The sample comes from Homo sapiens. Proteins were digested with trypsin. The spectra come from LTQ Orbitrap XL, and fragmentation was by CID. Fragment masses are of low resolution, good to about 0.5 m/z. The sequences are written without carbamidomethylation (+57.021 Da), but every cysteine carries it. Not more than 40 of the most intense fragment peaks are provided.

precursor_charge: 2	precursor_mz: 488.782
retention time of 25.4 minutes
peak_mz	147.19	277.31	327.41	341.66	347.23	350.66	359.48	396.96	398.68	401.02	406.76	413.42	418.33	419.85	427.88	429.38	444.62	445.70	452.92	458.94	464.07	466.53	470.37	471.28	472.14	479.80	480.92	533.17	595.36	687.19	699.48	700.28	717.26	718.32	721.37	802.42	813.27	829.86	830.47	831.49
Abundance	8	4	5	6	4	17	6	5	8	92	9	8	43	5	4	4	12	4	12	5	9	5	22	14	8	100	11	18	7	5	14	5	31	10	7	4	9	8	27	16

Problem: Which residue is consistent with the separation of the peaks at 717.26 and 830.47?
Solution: Difference 113.21, in line with leucine or isoleucine (L/I) (residue mass 113.08).

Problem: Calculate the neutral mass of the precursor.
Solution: From (m/z − 1.00728) × 2 we get 975.549 Da.

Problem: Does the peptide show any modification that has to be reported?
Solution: Modifications to report: none.

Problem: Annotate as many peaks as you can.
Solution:
m/z 147.19: y1+
m/z 347.23: y3+
m/z 721.37: y6+
m/z 533.17: b4+
m/z 717.26: b6+
m/z 830.47: b7+
m/z 699.48: b6-H2O+
m/z 802.42: a7+
m/z 479.80: parent-H2O++
m/z 718.32: b6+ isotope
m/z 831.49: b7+ isotope

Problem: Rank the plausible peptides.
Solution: VRYNPSLK
Assignment confidence: 95%

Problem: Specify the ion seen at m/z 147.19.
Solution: The peak at m/z 147.19 is the ion y1+, which here means the last residue (K), charge 1+.